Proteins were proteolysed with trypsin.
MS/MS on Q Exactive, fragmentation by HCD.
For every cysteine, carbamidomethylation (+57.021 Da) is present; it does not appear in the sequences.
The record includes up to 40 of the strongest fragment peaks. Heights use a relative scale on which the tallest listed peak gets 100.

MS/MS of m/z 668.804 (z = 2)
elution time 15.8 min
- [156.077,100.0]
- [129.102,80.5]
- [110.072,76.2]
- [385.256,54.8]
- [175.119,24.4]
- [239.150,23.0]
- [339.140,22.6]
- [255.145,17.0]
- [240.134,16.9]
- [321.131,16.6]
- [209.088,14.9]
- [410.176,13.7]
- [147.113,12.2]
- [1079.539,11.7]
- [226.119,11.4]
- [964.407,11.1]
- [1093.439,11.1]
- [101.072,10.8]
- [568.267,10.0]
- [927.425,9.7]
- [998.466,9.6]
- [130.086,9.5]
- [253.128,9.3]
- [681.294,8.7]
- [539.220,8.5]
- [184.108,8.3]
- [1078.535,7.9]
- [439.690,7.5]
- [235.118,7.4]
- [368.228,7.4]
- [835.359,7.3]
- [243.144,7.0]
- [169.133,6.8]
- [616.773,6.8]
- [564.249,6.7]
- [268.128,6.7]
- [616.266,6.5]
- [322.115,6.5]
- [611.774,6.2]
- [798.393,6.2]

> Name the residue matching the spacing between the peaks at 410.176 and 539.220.
With a residue mass of 129.043, glutamate (E) matches the gap of 129.044.

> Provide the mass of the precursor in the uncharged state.
That works out to 1335.593 Da: (m/z − 1.00728) × 2.

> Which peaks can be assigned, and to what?
Imm-Q at 101.072; Imm-H at 110.072; y(1) at 156.077; y(2) at 255.145; b(3)-H2O at 321.131; b(3)-NH3 at 322.115; b(3) at 339.140; y(3) at 368.228; b(4) at 410.176; b(5) at 539.220; y(10)++ at 568.267; y(11)-NH3++ at 616.773; b(7) at 681.294; y(7) at 798.393; y(8) at 927.425; y(9) at 998.466

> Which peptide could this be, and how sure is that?
SNHAEAAQCLVH
Match confidence: firm

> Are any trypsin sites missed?
No missed sites.

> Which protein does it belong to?
Dedicator of cytokinesis protein 7 (DOCK7, Q96N67), residues 1702 to 1713.

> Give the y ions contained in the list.
y1, y2, y3, y7, y8, y9 and y10.